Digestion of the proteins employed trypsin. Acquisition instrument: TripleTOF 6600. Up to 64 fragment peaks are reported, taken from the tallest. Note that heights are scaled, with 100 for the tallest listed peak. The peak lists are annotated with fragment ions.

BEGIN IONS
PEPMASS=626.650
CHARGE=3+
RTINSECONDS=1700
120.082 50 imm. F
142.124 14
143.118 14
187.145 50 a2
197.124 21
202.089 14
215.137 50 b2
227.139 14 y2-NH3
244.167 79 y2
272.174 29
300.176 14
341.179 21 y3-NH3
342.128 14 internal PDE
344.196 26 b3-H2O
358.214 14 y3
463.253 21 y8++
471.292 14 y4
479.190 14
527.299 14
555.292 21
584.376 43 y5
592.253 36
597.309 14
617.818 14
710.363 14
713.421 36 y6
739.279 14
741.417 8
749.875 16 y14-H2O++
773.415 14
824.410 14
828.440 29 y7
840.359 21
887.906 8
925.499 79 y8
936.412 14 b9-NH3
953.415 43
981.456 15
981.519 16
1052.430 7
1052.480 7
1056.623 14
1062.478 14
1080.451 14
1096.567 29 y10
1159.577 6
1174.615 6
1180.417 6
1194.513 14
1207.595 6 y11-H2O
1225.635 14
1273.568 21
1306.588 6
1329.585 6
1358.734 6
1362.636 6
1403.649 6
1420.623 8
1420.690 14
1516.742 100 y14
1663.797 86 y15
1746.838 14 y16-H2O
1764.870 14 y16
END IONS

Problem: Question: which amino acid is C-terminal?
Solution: K, that is, lysine.

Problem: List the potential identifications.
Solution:
* ITFPGHEGNPDELLNPK, confident, 99%

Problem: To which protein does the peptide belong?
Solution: methionine--tRNA ligase (LOC101492339, A0A1S2YJ94), residues 747 to 763.

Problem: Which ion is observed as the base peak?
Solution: The ion y14 accounts for m/z 1516.742: the last 14 residues (PGHEGNPDELLNPK), charge 1+.

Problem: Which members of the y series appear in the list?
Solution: y2, y3, y4, y5, y6, y7, y8, y10, y14, y15 and y16.